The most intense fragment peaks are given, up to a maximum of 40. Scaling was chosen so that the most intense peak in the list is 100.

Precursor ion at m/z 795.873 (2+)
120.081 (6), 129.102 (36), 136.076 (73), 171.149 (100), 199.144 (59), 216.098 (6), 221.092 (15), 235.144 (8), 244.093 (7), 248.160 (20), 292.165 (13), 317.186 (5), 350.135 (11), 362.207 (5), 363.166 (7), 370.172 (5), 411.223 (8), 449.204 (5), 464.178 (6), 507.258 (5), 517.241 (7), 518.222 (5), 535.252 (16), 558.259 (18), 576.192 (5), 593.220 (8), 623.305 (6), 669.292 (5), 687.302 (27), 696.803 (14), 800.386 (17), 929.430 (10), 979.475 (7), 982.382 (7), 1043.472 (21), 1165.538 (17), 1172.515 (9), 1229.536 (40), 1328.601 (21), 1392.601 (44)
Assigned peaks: a(2) (171.15); immonium Y (136.08); b(2) (199.14); y(11) (1392.60); y(10) (1229.54); y(5) (687.30); y(8) (1043.47); y(11)-CH4SO (1328.60); y(2) (248.16); y(4) (558.26); y(6) (800.39); y(10)-CH4SO (1165.54); internal YG (221.09); y(11)^2+ (696.80); internal YK (292.17); internal YGE (350.14); y(7) (929.43); y(9) (1172.52); y(3) (411.22); y(8)-CH4SO (979.48); internal EN (244.09); y(5)-CH4SO (623.31); internal EN-CO (216.10); internal YGEN (464.18); y(5)-H2O (669.29); internal VYGE (449.20); b(3) (362.21)
Putative peptide: VVYGENEIEM[+15.9949]YKT
Estimated probability: 99%
Mods: oxidation on M10 | Elemental formula: C70H107N15O25S | Intensity explained: 83% | Source protein: Vitellogenin-6 (vit-6, P18948) | Residues: 1399-1411 | Protein's organism: Caenorhabditis elegans | Precursor neutral mass: 1589.731 Da | Peptide ends: one end was not made by the enzyme | Stretches of unproven order: K12-T13

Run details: Species of origin: Caenorhabditis elegans. Worms lysed in urea, trypsin digested, diGly (K-ε-GG) antibody enrichment of Ub-peptides, C18 StageTip cleanup, label-free LC-MS/MS on Q Exactive Plus. For digestion, trypsin was used. Ion dissociation was performed by HCD.